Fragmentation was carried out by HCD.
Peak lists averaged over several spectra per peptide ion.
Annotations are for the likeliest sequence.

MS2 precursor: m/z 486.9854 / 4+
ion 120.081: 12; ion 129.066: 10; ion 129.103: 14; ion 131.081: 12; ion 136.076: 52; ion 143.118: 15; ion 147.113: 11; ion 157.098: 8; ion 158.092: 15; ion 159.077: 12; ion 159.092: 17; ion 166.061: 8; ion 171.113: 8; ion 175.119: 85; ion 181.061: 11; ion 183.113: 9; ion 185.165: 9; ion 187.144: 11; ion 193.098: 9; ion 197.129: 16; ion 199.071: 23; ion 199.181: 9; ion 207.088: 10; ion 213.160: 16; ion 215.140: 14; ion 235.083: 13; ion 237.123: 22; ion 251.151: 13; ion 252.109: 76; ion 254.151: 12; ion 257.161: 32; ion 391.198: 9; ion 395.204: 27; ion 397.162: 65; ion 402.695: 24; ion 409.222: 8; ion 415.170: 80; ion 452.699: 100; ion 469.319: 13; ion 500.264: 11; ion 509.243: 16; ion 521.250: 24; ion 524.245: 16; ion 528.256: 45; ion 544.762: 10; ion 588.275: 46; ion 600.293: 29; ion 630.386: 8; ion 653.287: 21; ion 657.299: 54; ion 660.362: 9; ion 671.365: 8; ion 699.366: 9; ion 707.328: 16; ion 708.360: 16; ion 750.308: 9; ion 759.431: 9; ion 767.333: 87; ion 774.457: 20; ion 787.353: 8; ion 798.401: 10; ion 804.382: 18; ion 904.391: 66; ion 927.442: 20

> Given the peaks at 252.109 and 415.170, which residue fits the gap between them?
Subtraction gives 163.061, which matches the residue mass of tyrosine (Y) (163.063).

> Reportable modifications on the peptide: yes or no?
None.

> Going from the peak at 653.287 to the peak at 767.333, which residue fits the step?
Here the gap is 114.046, a match for asparagine (N) with its residue mass of 114.043.

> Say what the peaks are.
175.119  y1
395.204  y3
524.245  y4
653.287  y5
767.333  y6
904.391  y7
452.699  y7++
509.243  y8++
544.762  y9++
588.275  y10++
252.109  b2
415.170  b3
528.256  b4
657.299  b5
804.382  b14++
158.092  y1-NH3
750.308  y6-NH3
235.083  b2-NH3
397.162  b3-H2O
500.264  a4
131.081  SA-CO internal
159.077  SA internal
251.151  IH internal
391.198  NYL internal
409.222  SAIH internal
136.076  imm(Y)

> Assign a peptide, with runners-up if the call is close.
1) HNYLEISAIHNEEGYR [0.99]